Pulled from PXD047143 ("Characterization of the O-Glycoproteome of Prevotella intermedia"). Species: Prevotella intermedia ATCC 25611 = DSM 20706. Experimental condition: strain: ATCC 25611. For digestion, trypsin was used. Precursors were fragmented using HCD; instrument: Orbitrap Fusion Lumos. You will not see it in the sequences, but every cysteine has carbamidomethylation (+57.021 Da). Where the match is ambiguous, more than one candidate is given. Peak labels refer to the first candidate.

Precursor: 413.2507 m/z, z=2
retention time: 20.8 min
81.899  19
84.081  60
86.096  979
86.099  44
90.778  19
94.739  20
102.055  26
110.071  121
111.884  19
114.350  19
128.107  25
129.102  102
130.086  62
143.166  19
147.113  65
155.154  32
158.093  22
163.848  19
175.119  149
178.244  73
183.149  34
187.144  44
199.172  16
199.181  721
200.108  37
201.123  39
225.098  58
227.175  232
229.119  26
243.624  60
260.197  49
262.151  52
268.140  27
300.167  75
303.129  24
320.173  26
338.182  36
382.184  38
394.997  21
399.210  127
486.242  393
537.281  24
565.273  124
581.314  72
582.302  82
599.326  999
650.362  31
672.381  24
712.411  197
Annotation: 86.096 = Imm-L/I | 110.071 = Imm-H | 158.093 = y1-NH3 | 175.119 = y1 | 199.181 = a2 | 201.123 = int LS | 225.098 = int SH | 227.175 = b2 | 243.624 = y4++ | 262.151 = y2 | 300.167 = y5++ | 320.173 = int LSH-H2O | 338.182 = int LSH | 382.184 = y3-NH3 | 399.210 = y3 | 486.242 = y4 | 581.314 = y5-H2O | 582.302 = y5-NH3 | 599.326 = y5 | 712.411 = y6
Likeliest peptide: IILSHSR
Probability correct: 99%
PTMs: none; Formula: C36H64N12O10; Theoretical neutral mass: 824.4868 Da; Precursor mass error: +0.0 ppm